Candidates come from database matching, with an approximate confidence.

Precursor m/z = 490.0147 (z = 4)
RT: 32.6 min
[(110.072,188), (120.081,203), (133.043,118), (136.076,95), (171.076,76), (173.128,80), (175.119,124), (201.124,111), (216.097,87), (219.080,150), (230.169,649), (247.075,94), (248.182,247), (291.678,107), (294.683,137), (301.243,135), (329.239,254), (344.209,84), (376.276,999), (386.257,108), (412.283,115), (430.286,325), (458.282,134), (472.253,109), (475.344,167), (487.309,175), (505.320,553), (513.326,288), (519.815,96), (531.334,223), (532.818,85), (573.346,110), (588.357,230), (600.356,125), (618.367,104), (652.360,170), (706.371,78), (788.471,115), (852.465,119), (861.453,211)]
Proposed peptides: {"(tmt)-VTTSQDMLSIM(ox)EK(tmt)": "near certain"}
Elemental formula: C77[13C]8H147N17[15N]2O28S2
Monoisotopic mass: 1956.0313 Da
Matched intensity: 69%
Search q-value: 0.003
Protein: Plasma protease C1 inhibitor (SERPING1, P05155)
Protein positions: 403-415
Measured neutral mass: 1956.030 Da
Residues the ladder does not order: Q5-D6, M7-L8, S9-I10
Labelled peaks:
173.128: LS-CO internal
201.124: LS internal
216.097: SQ internal
219.080: DM-CO internal
230.169: whole tag
247.075: DM internal
301.243: a1
329.239: b1
376.276: y1
430.286: b2
487.309: y2-H2O
505.320: y2
513.326: b3-H2O
531.334: b3
588.357: y3-CH4SO
600.356: b4-H2O
618.367: b4
652.360: y3
788.471: y5-CH4SO
852.465: y5
861.453: b6

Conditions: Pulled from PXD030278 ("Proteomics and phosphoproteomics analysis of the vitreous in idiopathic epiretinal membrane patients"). The sample originates from Homo sapiens. Recorded for this sample: material: vitreous humor. Digestion protease: trypsin. For these measurements the instrument was Orbitrap Exploris 480 and fragmentation was done by HCD.